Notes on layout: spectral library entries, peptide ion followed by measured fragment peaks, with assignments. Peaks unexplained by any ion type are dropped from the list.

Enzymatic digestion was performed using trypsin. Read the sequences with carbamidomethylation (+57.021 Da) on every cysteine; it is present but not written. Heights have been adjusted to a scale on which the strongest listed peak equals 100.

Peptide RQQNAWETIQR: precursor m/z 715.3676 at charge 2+
175.124,86 = y1;268.144,86 = b2-NH3;510.230,43 = b4-NH3;517.328,90 = y4;646.337,43 = y5;706.862,100 = parent-NH3^2+
784.383,72 = b6;903.444,43 = y7;913.403,47 = b7;1014.475,72 = b8;1128.519,43 = y9-NH3;1145.584,43 = y9
Estimated confidence: 99%

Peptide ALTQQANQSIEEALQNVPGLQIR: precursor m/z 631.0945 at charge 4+
175.114,14 = y1;542.307,10 = b5;586.360,22 = y5;613.336,10 = b6;683.414,100 = y6;727.390,10 = b7
782.498,14 = y7;896.554,34 = y8;924.450,10 = b9-H2O;1007.576,10 = y9-NH3;1024.600,12 = y9;1038.562,10 = b10-NH3
1184.615,7 = b11;1384.715,7 = b13
Estimated confidence: 99%

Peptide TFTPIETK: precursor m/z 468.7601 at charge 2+
129.107,17 = y1-H2O;221.137,100 = a2;230.156,16 = y2-H2O;231.106,11 = b2-H2O;248.168,22 = y2;249.135,14 = b2
294.184,9 = y5^2+;322.182,10 = a3;340.193,36 = PIE internal;341.191,5 = PIE internal isotope;359.196,24 = y3-H2O;377.208,16 = y3
441.240,11 = TPIE internal;460.246,7 = parent-NH3^2+;490.286,10 = y4;569.322,5 = y5-H2O;587.328,13 = y5;688.405,14 = y6
817.459,5 = y7-H2O;835.431,5 = y7
Estimated confidence: 99%

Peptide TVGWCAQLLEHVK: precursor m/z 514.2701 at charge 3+
86.099,24 = imm. L/I;173.125,100 = a2;383.238,39 = y3;404.138,22 = GWC internal;512.306,35 = y4;625.369,50 = y5
670.845,78 = y11^2+;738.446,39 = y6;803.361,11 = b7;848.503,11 = y7-H2O;866.539,17 = y7;937.564,39 = y8
1097.590,39 = y9
Estimated confidence: 99%